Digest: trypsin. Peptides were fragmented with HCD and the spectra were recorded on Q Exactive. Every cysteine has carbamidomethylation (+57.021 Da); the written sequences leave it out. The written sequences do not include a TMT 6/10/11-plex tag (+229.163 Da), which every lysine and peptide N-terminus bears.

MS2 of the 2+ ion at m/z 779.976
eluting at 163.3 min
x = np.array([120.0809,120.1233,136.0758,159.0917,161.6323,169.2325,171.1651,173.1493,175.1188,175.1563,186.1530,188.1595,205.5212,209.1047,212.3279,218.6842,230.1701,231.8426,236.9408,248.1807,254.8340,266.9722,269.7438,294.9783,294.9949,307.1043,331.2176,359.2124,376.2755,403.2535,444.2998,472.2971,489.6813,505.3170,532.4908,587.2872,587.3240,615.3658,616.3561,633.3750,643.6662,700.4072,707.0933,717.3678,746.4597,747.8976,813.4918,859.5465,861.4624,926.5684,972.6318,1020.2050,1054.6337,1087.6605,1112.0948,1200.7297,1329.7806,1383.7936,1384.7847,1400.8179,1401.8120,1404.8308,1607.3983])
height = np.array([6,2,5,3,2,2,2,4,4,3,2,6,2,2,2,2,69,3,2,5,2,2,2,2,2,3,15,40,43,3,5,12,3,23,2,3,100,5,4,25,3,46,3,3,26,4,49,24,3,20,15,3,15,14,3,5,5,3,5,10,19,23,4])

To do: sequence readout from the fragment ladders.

Precursor m/z = 779.976, charge = 2+, neutral mass = 1557.937 Da.

y series, read from the C-terminus, starting from water plus a proton (19.018):
y1 376.2755: +357.2577 = K(+229.16)
y2 505.3170: +129.0415 = E
y3 633.3750: +128.0580 = Q
y4 746.4597: +113.0847 = L/I
y5 859.5465: +113.0868 = L/I
y6 972.6318: +113.0853 = L/I
y7 1087.6605: +115.0287 = D
y8 1200.7297: +113.0692 = L/I
Last y ion to MH+: 358.22 = E with the terminal +229.16

b series, N-terminal end first, starting from the mass of a proton (1.007):
b1 359.2124: +358.2051 = E with the terminal +229.16
b2 472.2971: +113.0847 = L/I
b3 587.3240: +115.0269 = D
b4 700.4072: +113.0832 = L/I
b5 813.4918: +113.0846 = L/I
b6 926.5684: +113.0766 = L/I
b7 1054.6337: +128.0653 = Q
Last b -> MH+ - H2O (whole peptide): 486.30 = possibly E + K(+229.16)

Answer: the peptide is ELDILLQEK, with calculated mass 1557.938 Da. Telling L from I takes more than these masses.

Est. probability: 99%
What each peak is:
- intact tag, 230.1701
- a1, 331.2176
- b1, 359.2124
- y1, 376.2755
- a2, 444.2998
- b2, 472.2971
- y2, 505.3170
- b3, 587.3240
- y3-H2O, 615.3658
- y3-NH3, 616.3561
- y3, 633.3750
- b4, 700.4072
- y4, 746.4597
- b5, 813.4918
- y5, 859.5465
- b6, 926.5684
- y6, 972.6318
- b7, 1054.6337
- y7, 1087.6605
- y8, 1200.7297